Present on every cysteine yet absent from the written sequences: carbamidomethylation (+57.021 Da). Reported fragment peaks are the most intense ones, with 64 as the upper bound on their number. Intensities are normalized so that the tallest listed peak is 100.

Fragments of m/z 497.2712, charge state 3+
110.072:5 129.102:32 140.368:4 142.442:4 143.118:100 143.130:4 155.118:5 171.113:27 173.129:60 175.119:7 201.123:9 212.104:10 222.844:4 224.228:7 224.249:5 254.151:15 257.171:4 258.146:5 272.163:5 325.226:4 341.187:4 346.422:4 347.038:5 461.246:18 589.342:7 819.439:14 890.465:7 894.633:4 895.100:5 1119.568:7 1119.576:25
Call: GITVGTAATEKGQTR (99%)
Mods: none | Formula: C61H108N20O23 | Mass error: +1.4 ppm | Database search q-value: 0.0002
Fragment annotation: a2 = 143.12, internal TV-CO = 173.13, b2 = 171.11, y11 = 1119.58, y4 = 461.25, b3-H2O = 254.15, y7 = 819.44, internal TV = 201.12, y1 = 175.12, y8 = 890.47, y5 = 589.34, internal EK = 258.15, b3 = 272.16

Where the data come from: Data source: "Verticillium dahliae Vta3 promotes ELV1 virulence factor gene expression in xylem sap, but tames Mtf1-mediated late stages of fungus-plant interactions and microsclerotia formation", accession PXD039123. Organism(s): Verticillium dahliae JR2. The sample: strain: JR2; material: mycelium; medium: potato dextrose medium; time: 5 days growth; extract: GFP-Trap pull-down eluate. Proteins were digested with trypsin. The data come from Q Exactive HF. Multiply charged fragments may be listed at their singly charged m/z, since the data were charge-deconvoluted.